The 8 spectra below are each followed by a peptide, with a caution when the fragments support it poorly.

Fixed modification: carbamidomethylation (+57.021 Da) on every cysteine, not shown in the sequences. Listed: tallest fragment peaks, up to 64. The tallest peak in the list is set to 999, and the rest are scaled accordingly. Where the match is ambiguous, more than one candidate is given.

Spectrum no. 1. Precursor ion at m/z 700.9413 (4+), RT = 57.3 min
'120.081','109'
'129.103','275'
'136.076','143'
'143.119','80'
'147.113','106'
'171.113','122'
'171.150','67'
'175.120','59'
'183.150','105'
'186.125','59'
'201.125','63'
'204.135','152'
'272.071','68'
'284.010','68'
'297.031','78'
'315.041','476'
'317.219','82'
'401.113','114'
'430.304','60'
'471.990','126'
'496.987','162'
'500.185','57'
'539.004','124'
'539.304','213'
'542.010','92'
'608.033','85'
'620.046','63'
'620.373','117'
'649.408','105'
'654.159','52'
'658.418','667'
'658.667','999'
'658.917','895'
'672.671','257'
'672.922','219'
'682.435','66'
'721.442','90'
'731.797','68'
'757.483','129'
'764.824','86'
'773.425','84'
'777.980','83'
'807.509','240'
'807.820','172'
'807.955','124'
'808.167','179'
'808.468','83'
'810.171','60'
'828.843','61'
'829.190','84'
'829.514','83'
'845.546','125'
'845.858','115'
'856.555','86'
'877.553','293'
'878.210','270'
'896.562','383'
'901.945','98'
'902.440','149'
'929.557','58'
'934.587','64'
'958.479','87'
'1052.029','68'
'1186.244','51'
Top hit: LGPLQVARVLAKLAEKEKVDLVLLGK
Confidence in the match: 99%
Modified residues: none
Explained intensity: 56%
Bond coverage: 15 of 25
Precursor neutral mass: 2799.736 Da
Peaks accounted for: 147.113 [y1 +K], 204.135 [y2 +G], 317.219 [y3 +L], 430.304 [y4 +L], 757.483 [y7 +DLV], 856.555 [y8 +V], 721.442 [y13++], 777.980 [y14++ +L], 877.553 [y16++ +AK], 731.797 [y20+++], 764.824 [y21+++ +V], 807.509 [y22+++ +Q], 658.418 [y24++++ +PL], 896.562 [y25+++ +G], 672.671 [y25++++], 171.113 [b2 +LG], 934.587 [b9], 1186.244 [b22++], 828.843 [b23+++ +L], 129.103 [y1-H2O], 186.125 [y2-H2O], 143.119 [a2], 658.667 [y24++++ iso1], 658.917 [y24++++ iso2], 672.922 [y25++++ iso1]

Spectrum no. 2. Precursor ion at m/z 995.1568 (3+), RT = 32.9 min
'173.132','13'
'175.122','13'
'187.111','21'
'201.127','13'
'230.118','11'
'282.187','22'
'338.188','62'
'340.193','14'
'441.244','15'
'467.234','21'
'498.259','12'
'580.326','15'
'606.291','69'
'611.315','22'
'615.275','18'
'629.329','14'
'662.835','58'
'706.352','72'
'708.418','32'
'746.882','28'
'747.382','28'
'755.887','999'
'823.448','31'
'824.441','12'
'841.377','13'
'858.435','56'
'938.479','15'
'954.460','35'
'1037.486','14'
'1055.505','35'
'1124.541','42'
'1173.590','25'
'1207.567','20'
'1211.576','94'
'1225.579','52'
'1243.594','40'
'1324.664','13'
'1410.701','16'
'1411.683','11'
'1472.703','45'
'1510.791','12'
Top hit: (carb)-NLVPGESVYGEKRVSISEGDDKIEYR at M+1
Confidence in the match: 45%
Other candidates: (carb)-N(deam)LVPGESVYGEKRVSISEGDDKIEYR (40%)
The extra dalton could be deamidation or an isotope peak.
Precursor neutral mass: 2982.449 Da (M+1 peak)
Peaks accounted for (best match): 175.122 [y1 +R], 338.188 [y2 +Y], 467.234 [y3 +E], 580.326 [y4 +I], 708.418 [y5 +K], 823.448 [y6 +D], 938.479 [y7 +D], 1124.541 [y9 +EG], 1211.576 [y10 +S], 606.291 [y10++], 1324.664 [y11 +I], 662.835 [y11++], 706.352 [y12++ +S], 755.887 [y13++ +V], 746.882 [y13-H2O++], 173.132 [internal-SI-CO], 187.111 [internal-SV], 201.127 [internal-SI], 747.382 [y13-H2O++ iso1]

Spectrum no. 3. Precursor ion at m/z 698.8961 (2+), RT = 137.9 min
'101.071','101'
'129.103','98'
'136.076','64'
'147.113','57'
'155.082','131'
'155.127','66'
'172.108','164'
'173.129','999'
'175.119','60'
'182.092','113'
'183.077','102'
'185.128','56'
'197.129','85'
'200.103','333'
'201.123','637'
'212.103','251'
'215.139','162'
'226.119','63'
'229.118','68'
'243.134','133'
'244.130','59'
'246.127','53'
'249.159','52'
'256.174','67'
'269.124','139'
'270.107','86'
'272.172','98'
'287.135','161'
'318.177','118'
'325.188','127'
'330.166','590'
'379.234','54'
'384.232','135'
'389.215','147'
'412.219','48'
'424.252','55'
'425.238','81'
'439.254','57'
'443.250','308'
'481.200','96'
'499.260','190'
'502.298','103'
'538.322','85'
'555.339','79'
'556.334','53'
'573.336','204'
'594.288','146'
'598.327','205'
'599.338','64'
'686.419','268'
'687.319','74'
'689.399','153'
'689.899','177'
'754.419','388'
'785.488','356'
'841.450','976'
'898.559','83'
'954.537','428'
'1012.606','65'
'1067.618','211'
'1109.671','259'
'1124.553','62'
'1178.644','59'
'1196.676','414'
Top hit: QASPNIVIALAGNK at M+1
Confidence in the match: 90%
Modified residues: none
Explained intensity: 34%
Bond coverage: 10 of 13
Precursor neutral mass: 1395.778 Da (M+1 peak)
Peaks accounted for: 147.113 [y1 +K], 318.177 [y3 +GN], 389.215 [y4 +A], 502.298 [y5 +L], 573.336 [y6 +A], 686.419 [y7 +I], 785.488 [y8 +V], 1012.606 [y10 +NI], 1109.671 [y11 +P], 555.339 [y11++], 200.103 [b2 +QA], 287.135 [b3 +S], 129.103 [y1-H2O], 244.130 [y2-NH3], 182.092 [b2-H2O], 183.077 [b2-NH3], 269.124 [b3-H2O], 270.107 [b3-NH3], 481.200 [b5-NH3], 594.288 [b6-NH3], 101.071 [a1], 172.108 [a2], 689.399 [p-H2O++], 325.188 [internal-PNI], 412.219 [internal-SPNI], 424.252 [internal-PNIV], 689.899 [p-H2O++ iso1]

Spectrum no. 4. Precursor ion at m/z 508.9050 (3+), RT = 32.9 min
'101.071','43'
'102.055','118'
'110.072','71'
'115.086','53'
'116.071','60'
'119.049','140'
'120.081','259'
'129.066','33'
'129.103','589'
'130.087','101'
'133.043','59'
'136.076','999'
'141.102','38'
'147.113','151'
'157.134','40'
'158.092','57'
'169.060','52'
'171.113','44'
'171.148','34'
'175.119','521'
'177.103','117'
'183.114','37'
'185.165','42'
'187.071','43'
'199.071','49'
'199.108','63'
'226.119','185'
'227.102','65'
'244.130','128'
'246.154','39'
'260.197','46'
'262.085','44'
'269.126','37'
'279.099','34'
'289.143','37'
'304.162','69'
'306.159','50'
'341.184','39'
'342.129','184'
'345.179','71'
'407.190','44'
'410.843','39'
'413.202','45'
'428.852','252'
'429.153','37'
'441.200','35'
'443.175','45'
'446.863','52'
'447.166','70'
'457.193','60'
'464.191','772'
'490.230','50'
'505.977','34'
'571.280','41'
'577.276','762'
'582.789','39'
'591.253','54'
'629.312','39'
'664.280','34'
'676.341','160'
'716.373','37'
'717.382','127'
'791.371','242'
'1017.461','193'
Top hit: YDKTPEDVICER
Confidence in the match: 99%
Modified residues: only the fixed ones
Explained intensity: 60%
Bond coverage: 9 of 11
Precursor neutral mass: 1523.693 Da
Peaks accounted for: 175.119 [y1 +R], 304.162 [y2 +E], 464.191 [y3 +C], 577.276 [y4 +I], 289.143 [y4++], 676.341 [y5 +V], 791.371 [y6 +D], 1017.461 [y8 +PE], 279.099 [b2 +YD], 407.190 [b3 +K], 158.092 [y1-NH3], 447.166 [y3-NH3], 490.230 [b4-H2O], 171.113 [internal-TP-CO], 199.108 [internal-TP], 227.102 [internal-PE], 244.130 [internal-DK], 342.129 [internal-PED], 345.179 [internal-DKT], 441.200 [internal-PEDV], 443.175 [internal-TPED], 102.055 [imm E], 133.043 [imm C(cam)], 136.076 [imm Y]

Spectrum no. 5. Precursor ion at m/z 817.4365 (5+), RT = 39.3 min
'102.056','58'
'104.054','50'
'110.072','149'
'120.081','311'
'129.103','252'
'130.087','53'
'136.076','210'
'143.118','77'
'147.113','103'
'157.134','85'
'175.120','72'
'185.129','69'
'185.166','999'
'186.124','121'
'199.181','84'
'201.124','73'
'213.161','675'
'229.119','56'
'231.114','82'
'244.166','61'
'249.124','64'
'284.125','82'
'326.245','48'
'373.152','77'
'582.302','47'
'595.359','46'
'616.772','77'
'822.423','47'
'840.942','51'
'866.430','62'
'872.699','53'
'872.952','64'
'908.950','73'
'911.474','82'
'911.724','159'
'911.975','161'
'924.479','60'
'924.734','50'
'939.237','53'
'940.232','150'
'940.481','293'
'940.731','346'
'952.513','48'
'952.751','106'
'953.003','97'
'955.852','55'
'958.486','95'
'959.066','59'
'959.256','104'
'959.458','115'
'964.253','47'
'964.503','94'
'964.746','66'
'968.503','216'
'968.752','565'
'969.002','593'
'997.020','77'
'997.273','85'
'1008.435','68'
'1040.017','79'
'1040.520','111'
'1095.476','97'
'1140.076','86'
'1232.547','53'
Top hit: VLLDGVQNPRAEDLVGKSLYVSATVILHSGSDM(ox)VQAER
Confidence in the match: 90%
Modified residues: oxidation on M33
Explained intensity: 34%
Bond coverage: 9 of 37
Precursor neutral mass: 4082.146 Da
Peaks accounted for: 175.120 [y1 +R], 1095.476 [y10], 1232.547 [y11 +H], 616.772 [y11++], 908.950 [y17++], 958.486 [y18++ +V], 1040.017 [y19++ +Y], 1140.076 [y21++ +SL], 213.161 [b2 +VL], 326.245 [b3 +L], 185.166 [a2], 102.056 [imm E], 104.054 [imm M], 110.072 [imm H], 136.076 [imm Y], 1040.520 [y19++ iso1]

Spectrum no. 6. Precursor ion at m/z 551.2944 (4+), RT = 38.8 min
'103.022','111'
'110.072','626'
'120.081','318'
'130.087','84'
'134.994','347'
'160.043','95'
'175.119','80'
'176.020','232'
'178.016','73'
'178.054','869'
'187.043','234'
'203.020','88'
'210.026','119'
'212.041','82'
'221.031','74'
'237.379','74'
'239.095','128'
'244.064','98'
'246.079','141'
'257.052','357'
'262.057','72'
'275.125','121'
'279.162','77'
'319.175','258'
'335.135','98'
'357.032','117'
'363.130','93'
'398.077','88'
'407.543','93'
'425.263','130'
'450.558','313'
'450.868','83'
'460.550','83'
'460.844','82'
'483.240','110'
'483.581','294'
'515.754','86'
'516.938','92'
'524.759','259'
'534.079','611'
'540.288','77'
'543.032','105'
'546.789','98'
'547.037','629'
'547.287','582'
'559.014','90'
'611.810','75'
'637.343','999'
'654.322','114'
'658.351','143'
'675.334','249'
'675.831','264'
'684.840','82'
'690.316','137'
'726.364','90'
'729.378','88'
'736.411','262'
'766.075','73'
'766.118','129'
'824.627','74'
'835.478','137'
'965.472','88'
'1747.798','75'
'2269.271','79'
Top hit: QTEGRVPVFSHEVVPDHLR
Confidence in the match: 90%
Modified residues: none
Explained intensity: 42%
Bond coverage: 7 of 18
Precursor neutral mass: 2201.148 Da
Peaks accounted for: 175.119 [y1 +R], 425.263 [y3 +HL], 540.288 [y4 +D], 637.343 [y5 +P], 319.175 [y5++], 736.411 [y6 +V], 835.478 [y7 +V], 279.162 [y7+++], 658.351 [y17+++], 654.322 [b6-NH3], 675.334 [b12-H2O++], 675.831 [b12-NH3++], 546.789 [p-H2O++++], 547.037 [p-NH3++++], 110.072 [imm H], 120.081 [imm F], 547.287 [p-NH3++++ iso1]

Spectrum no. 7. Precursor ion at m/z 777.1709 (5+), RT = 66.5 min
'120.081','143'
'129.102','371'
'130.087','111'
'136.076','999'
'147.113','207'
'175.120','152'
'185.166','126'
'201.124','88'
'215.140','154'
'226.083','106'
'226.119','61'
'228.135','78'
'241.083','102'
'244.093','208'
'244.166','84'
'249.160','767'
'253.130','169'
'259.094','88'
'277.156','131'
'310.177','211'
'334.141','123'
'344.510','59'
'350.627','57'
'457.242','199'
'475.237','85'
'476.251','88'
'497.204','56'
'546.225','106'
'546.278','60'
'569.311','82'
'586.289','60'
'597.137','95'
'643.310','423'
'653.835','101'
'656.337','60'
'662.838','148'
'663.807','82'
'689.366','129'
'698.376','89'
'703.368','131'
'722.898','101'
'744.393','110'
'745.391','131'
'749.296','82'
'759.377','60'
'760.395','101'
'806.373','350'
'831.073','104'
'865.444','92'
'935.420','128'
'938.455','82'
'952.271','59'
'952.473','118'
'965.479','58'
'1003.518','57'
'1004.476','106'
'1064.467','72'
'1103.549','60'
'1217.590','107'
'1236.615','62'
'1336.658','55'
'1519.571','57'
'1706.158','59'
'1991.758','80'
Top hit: YIDQEELN(deam)KTKPIWTRNTEDITQEEYGEFYK
Confidence in the match: 25%
Other candidates: YIDQEELNKTKPIWTRN(deam)TEDITQEEYGEFYK (25%); YIDQ(deam)EELNKTKPIWTRNTEDITQEEYGEFYK (20%); YIDQEELNKTKPIWTRNTEDITQ(deam)EEYGEFYK (15%)
The doubt is over which residue is modified.
Precursor neutral mass: 3880.818 Da
Peaks accounted for (best match): 147.113 [y1 +K], 310.177 [y2 +Y], 457.242 [y3 +F], 586.289 [y4 +E], 643.310 [y5 +G], 806.373 [y6 +Y], 935.420 [y7 +E], 1064.467 [y8 +E], 277.156 [b2 +YI], 129.102 [y1-H2O], 130.087 [y1-NH3], 1336.658 [b22-H2O++], 249.160 [a2], 215.140 [internal-IT], 241.083 [internal-EE-H2O], 244.093 [internal-DQ], 259.094 [internal-EE], 334.141 [internal-GEF], 497.204 [internal-YGEF], 120.081 [imm F], 136.076 [imm Y]

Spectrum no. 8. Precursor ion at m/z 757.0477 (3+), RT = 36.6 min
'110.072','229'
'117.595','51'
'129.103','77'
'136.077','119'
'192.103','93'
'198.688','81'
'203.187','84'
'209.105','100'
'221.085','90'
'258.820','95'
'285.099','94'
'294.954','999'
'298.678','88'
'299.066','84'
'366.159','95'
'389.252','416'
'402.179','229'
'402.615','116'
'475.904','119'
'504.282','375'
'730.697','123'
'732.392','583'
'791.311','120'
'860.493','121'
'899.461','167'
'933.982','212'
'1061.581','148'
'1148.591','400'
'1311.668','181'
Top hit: YTHAANTVVYSSNKIDDTIR at M+1
Confidence in the match: 90%
Modified residues: none
Explained intensity: 52%
Bond coverage: 7 of 19
Precursor neutral mass: 2268.121 Da (M+1 peak)
Peaks accounted for: 389.252 [y3 +TIR], 504.282 [y4 +D], 732.392 [y6 +ID], 860.493 [y7 +K], 1148.591 [y10 +SSN], 1311.668 [y11 +Y], 933.982 [y17++], 402.179 [b3 +YTH], 209.105 [internal-HA], 110.072 [imm H], 136.077 [imm Y]

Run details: Taxon: Homo sapiens. Digest: trypsin. Which fragmentation method? HCD.